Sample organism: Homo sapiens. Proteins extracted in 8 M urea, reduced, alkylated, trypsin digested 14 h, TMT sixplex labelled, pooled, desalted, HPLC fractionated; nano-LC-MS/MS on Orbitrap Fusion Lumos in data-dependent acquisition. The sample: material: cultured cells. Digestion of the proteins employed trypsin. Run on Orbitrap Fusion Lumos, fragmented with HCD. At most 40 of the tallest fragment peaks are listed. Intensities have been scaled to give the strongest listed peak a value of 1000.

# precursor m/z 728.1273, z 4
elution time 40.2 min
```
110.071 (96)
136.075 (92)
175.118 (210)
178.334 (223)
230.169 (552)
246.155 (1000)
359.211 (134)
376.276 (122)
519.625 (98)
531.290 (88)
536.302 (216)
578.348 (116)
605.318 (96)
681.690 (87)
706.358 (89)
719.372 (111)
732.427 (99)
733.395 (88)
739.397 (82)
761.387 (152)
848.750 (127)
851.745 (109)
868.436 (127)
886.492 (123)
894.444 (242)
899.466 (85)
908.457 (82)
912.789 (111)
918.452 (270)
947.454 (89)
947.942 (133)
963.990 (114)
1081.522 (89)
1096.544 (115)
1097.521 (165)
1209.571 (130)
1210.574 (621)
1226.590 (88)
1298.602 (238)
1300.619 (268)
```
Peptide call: [TMT6plex]-HATAEEVEEEERDRIPGPVC[Carbamidomethyl]K[TMT6plex] - 90%
Calculated monoisotopic mass: 2908.4755 Da | Matched intensity: 26% | Bond coverage: 8 of 20 | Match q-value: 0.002 | Neutral mass: 2908.480 Da | Order not shown by the fragments: H1-E5, V7-E8, E9-D13, R14-I15, P16-G17, P18-V19
Ions assigned: 376.28: y1 +K[TMT6plex]; 536.30: y2 +C[Carbamidomethyl]; 732.43: y4 +PV; 886.49: y6 +PG; 578.35: y8^2 +RI; 605.32: y13^3; 739.40: b5; 868.44: b6 +E; 1096.54: b8 +VE; 947.45: b14-NH3^2; 110.07: imm H; 230.17: intact tag